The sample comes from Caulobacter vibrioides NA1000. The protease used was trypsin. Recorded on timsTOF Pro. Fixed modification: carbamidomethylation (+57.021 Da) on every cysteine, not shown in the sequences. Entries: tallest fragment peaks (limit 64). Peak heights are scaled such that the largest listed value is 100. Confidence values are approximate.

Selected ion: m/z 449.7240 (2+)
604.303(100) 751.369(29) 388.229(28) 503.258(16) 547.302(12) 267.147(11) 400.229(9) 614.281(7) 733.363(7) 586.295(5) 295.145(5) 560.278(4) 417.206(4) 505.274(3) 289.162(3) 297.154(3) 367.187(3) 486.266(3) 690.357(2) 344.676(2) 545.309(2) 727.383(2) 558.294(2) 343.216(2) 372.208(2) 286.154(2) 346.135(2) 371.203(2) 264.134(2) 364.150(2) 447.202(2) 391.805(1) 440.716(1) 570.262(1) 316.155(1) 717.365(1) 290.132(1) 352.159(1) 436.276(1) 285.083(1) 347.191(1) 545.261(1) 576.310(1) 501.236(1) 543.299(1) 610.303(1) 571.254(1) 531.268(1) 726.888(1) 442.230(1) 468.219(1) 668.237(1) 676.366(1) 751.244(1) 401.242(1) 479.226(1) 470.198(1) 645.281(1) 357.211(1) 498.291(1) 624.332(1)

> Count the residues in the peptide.
The peptide has 7 residues.

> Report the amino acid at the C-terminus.
The residue is arginine (R).

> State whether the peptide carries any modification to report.
No.

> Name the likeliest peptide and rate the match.
- FFTDVNR, 99%

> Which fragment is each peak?
289.162 (y(2)); 388.229 (y(3)); 503.258 (y(4)); 604.303 (y(5)); 751.369 (y(6)); 295.145 (b(2)); 371.203 (y(3)-NH3); 586.295 (y(5)-H2O); 733.363 (y(6)-H2O); 367.187 (y(6)-H2O++); 267.147 (a(2)); 440.716 (parent-H2O++); 364.150 (internal-FTD)

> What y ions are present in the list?
y2, y3, y4, y5 and y6.

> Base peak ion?
mz=604.303; ion=y(5); description=the last 5 residues (TDVNR), charge 1+

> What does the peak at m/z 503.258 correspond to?
The peak at m/z 503.258 is the ion y(4), which here means the last 4 residues (DVNR), charge 1+.